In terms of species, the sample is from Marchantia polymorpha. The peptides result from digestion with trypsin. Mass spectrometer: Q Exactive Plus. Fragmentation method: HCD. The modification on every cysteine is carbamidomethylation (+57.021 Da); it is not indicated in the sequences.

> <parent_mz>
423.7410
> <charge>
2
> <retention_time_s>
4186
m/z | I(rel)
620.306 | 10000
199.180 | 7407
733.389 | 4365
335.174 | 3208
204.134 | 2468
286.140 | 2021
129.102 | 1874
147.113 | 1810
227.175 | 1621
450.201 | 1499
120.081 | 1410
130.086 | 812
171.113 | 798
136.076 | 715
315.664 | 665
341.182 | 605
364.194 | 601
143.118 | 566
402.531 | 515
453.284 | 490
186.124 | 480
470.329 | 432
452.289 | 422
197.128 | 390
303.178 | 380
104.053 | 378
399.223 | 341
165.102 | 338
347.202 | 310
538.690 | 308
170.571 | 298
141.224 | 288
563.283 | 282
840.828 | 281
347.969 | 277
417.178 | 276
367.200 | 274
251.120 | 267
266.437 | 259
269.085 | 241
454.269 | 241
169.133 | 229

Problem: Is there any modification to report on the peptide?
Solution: No, there is none to report.

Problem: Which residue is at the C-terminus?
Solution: Lysine, symbol K.

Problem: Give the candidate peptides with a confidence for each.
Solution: ILGLDMGK, high, 99%

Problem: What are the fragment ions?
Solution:
y6	620.306
a2	199.180
y7	733.389
y3	335.174
y2	204.134
int(GLD)	286.140
y1-H2O	129.102
y1	147.113
b2	227.175
y4	450.201
y1-NH3	130.086
int(LG)	171.113
int(LG-CO)	143.118
y2-H2O	186.124
imm(M)	104.053
int(LGLD)	399.223
y5	563.283
int(GLDM)	417.178
y7++	367.200

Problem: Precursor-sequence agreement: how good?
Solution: The error is -0.7 ppm, given a calculated m/z of 423.7413.